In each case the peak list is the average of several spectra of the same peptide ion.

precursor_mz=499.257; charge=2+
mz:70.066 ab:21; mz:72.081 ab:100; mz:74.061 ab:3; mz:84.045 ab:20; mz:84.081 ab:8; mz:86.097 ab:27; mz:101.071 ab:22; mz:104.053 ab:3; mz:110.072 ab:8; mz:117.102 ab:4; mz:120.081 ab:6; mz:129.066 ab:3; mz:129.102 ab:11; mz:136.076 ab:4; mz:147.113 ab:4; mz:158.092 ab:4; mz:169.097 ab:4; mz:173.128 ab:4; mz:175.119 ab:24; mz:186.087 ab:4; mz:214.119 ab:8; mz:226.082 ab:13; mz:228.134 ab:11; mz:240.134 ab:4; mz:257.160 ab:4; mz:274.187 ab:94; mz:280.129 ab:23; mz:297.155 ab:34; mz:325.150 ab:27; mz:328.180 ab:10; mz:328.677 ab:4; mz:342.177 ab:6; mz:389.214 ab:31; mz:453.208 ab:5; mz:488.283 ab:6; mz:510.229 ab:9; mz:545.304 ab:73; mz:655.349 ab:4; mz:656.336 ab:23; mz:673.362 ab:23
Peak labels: 175.119 [y1]; 274.187 [y2]; 389.214 [y3]; 488.283 [y4]; 545.304 [y5]; 673.362 [y6]; 226.082 [b2]; 325.150 [b3]; 453.208 [b4]; 510.229 [b5]; 158.092 [y1-NH3]; 257.160 [y2-NH3]; 655.349 [y6-H2O]; 656.336 [y6-NH3]; 328.180 [y6-H2O²⁺]; 84.045 [a1]; 297.155 [a3]; 186.087 [int. QG]; 214.119 [int. NV]; 228.134 [int. VQ]; 342.177 [int. NVQ]; 72.081 [imm(V)]; 101.071 [imm(Q)]; 328.677 [y6-H2O²⁺ iso1]
Potential peptides:
1. Q[Gln->pyro-Glu]NVQGVDVR - 99%
Modified residues: cyclisation to pyroglutamate on Q1
Elemental formula: C41H68N14O15
Cleavages seen: 7 of 8

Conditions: Organism of origin: Escherichia coli. The fragmentation method was HCD.